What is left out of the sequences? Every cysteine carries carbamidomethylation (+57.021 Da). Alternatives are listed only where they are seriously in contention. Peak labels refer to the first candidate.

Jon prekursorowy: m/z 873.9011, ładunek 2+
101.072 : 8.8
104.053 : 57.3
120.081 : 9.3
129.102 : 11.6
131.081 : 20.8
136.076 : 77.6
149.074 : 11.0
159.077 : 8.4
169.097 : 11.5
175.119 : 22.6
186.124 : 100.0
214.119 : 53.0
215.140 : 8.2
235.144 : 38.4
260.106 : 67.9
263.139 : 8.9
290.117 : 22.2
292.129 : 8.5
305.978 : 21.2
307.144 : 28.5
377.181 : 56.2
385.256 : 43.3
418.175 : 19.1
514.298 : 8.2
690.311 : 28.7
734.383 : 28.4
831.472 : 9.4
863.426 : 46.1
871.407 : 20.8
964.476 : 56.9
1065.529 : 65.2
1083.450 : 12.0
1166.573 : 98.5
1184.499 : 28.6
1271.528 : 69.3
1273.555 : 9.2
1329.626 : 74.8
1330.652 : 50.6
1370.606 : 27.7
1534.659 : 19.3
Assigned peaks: 175.119 is y1 | 385.256 is y3 | 514.298 is y4 | 734.383 is y6 | 863.426 is y7 | 964.476 is y8 | 1065.529 is y9 | 1166.573 is y10 | 1329.626 is y11 | 159.077 is b2 | 290.117 is b3 | 418.175 is b4 | 131.081 is a2 | 260.106 is int. MQ | 292.129 is int. QY | 101.072 is imm. Q | 104.053 is imm. M | 136.076 is imm. Y
Putative peptide: SAMQYTTTEGYEPLR (0.99)
PTMs: none | Elemental formula: C75H115N19O27S | Intensity explained: 54% | Bonds covered: 11 of 14 | Protein match: Aminotransferase (CD630_36640, Q181R8) | Location: 61-75 | Organism: Clostridioides difficile | Residues whose order the peaks leave open: S1-A2, G10-Y11, P13-L14

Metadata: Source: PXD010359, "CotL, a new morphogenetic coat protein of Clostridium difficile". Biological source: Clostridioides difficile 630. Recorded for this sample: strain: 630; material: spores; extract: total spore proteins, urea 8 M. Protein cleavage by trypsin. Acquisition: HCD on Q Exactive HF.